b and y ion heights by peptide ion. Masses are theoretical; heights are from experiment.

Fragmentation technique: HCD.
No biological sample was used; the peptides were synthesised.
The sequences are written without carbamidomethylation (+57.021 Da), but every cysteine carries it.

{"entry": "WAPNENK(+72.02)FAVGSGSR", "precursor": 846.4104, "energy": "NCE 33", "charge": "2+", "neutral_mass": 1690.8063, "ms2": [[1505.734, 5.6, "y14"], [1434.697, 61.1, "y13"], [1337.644, 36.8, "y12"], [1223.601, 41.7, "y11"], [1094.559, 52.3, "y10"], [1059.489, 1.3, "b8"], [980.516, 32.3, "y9"], [912.421, 1.3, "b7"], [780.400, 84.7, "y8"], [753.371, 6.5, "y14(2+)"], [717.852, 100.0, "y13(2+)"], [669.326, 3.7, "y12(2+)"], [633.331, 64.4, "y7"], [562.294, 34.7, "y6"], [547.783, 2.0, "y10(2+)"], [463.226, 77.7, "y5"], [406.204, 10.1, "y4"], [355.176, 1.0, "b3"], [319.172, 8.9, "y3"], [258.124, 11.6, "b2"], [175.119, 9.4, "y1"]]}

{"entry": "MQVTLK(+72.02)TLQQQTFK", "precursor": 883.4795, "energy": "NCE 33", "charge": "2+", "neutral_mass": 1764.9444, "ms2": [[1506.853, 8.9, "y12"], [1407.784, 30.3, "y11"], [1306.737, 15.0, "y10"], [1193.652, 40.5, "y9"], [993.536, 45.8, "y8"], [892.489, 22.3, "y7"], [779.405, 16.4, "y6"], [773.423, 2.9, "b6"], [651.346, 15.9, "y5"], [622.339, 1.9, "b10(2+)"], [573.307, 5.5, "b5"], [523.287, 11.7, "y4"], [460.222, 14.3, "b4"], [395.229, 12.0, "y3"], [359.175, 19.3, "b3"], [294.181, 9.6, "y2"], [260.106, 100.0, "b2"], [147.113, 13.5, "y1"]]}

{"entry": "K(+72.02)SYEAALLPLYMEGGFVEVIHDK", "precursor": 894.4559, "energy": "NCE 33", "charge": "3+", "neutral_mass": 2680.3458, "ms2": [[1733.857, 21.1, "y15"], [1100.573, 39.0, "y10"], [1051.553, 22.9, "y19(2+)"], [1043.552, 24.3, "y9"], [948.504, 26.1, "b8"], [867.432, 44.2, "y15(2+)"], [839.462, 20.4, "y7"], [740.394, 23.0, "y6"], [722.336, 24.3, "b6"], [661.356, 69.3, "b11(2+)"], [611.351, 16.7, "y5"], [512.283, 17.4, "y4"], [474.755, 15.6, "b8(2+)"], [399.199, 40.3, "y3"], [288.155, 21.6, "b2"], [200.103, 18.3, "y3(2+)"], [147.113, 100.0, "y1"]]}